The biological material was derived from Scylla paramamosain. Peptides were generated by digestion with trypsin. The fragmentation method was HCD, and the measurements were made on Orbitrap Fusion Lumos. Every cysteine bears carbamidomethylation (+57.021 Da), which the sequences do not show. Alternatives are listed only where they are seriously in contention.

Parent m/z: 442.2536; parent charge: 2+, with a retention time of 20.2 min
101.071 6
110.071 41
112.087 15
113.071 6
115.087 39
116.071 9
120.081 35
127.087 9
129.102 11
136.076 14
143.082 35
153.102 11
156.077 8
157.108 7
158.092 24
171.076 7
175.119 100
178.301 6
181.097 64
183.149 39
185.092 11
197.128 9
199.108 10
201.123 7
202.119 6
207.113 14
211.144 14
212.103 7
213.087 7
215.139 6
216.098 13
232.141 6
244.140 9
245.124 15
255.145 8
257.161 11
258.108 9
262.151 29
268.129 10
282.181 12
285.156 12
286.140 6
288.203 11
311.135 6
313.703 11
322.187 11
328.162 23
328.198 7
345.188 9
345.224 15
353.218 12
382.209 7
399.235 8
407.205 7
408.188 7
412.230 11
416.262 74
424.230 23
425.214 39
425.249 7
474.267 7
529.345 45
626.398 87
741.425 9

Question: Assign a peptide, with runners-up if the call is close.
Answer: AADPIAAVR
Chance of being right: 99%

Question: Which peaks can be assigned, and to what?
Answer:
175.119 → y1
345.224 → y3
416.262 → y4
529.345 → y5
626.398 → y6
313.703 → y6(2+)
741.425 → y7
143.082 → b2
258.108 → b3
157.108 → y1-H2O
158.092 → y1-NH3
257.161 → y2-NH3
328.198 → y3-NH3
399.235 → y4-NH3
115.087 → a2
183.149 → internal PI-CO
185.092 → internal DP-CO
211.144 → internal PI
213.087 → internal DP
282.181 → internal PIA
353.218 → internal PIAA
112.087 → R-NH3 immonium